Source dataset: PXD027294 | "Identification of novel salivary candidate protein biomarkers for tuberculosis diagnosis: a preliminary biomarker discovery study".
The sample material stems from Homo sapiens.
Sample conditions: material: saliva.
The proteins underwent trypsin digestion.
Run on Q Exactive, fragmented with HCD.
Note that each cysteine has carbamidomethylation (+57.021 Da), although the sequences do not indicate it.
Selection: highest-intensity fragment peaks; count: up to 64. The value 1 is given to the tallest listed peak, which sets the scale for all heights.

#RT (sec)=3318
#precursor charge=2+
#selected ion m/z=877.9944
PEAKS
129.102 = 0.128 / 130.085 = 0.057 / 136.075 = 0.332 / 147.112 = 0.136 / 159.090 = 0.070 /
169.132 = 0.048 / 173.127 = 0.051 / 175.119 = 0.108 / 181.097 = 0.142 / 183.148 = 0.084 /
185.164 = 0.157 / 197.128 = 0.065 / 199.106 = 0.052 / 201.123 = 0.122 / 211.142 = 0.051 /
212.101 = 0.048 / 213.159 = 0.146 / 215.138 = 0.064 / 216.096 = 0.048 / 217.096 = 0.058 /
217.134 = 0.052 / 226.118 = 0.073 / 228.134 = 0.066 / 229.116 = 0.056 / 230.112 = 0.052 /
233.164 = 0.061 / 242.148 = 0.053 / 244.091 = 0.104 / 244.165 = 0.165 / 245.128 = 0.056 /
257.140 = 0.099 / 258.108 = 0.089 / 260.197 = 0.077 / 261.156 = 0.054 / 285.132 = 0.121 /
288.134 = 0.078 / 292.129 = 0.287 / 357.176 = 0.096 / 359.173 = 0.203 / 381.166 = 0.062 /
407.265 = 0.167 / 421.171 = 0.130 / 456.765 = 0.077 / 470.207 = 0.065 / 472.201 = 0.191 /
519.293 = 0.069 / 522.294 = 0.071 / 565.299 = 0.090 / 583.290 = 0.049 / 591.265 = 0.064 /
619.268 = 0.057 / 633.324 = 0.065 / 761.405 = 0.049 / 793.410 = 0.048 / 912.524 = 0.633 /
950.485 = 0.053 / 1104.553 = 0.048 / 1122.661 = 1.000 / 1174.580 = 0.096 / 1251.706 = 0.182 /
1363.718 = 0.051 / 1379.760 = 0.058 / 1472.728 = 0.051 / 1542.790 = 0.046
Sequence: LVYQEPIPTAQLVQR
Assignment confidence: 0.90
Other contenders: none in contention
Elemental formula: C80H131N21O23 | Calculated mass: 1753.9727 Da | Precursor mass error: +0.9 ppm | Matched intensity: 40% | Bond coverage: 6 of 14 | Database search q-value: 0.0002 | Neutral mass: 1753.974 Da | Specificity: one end was not made by the enzyme | Residues whose order the peaks leave open: L1-V2, P6-I7, P8-Q14
Explained peaks:
- Imm-Y, 136.075
- y1, 175.119
- a2, 185.164
- b2, 213.159
- internal YQE, 421.171
- y8^2, 456.765
- b5, 633.324
- y8, 912.524
- y10, 1122.661
- y11, 1251.706
- y12, 1379.760